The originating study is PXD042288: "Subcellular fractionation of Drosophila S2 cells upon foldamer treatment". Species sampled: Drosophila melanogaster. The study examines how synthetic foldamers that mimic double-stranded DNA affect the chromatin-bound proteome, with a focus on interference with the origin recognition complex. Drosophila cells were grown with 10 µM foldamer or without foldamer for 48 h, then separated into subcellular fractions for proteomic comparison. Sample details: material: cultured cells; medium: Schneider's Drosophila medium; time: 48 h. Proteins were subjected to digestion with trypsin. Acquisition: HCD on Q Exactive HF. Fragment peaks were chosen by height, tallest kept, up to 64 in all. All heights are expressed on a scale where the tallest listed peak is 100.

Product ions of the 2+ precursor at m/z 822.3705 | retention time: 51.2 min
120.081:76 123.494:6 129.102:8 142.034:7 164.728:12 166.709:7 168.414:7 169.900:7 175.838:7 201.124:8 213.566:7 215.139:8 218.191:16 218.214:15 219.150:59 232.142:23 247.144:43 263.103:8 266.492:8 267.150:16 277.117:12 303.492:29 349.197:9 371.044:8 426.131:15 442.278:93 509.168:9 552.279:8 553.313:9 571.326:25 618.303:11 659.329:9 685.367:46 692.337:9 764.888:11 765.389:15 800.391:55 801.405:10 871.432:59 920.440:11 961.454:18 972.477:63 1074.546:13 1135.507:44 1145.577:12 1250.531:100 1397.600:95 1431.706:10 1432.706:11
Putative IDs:
1. VFFDM(diox)TADNEPLGR - 0.90
Formula: C71H106N18O25S
Intensity explained: 70%
Backbone bonds with an ion: 10 of 13
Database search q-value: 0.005
From protein: Peptidyl-prolyl cis-trans isomerase (Cyp1, P25007)
Location: 69-82
Species: Drosophila melanogaster
Observed mass: 1642.726 Da
Stretches of unproven order: V1-F2, P11-L12, G13-R14
Explained peaks:
120.081,imm. F
219.150,a2
232.142,y2
247.144,b2
263.103,int(FD)
426.131,int(FDM(diox))
442.278,y4
553.313,y5-H2O
571.326,y5
685.367,y6
800.391,y7
871.432,y8
972.477,y9
1135.507,y10
1250.531,y11
1397.600,y12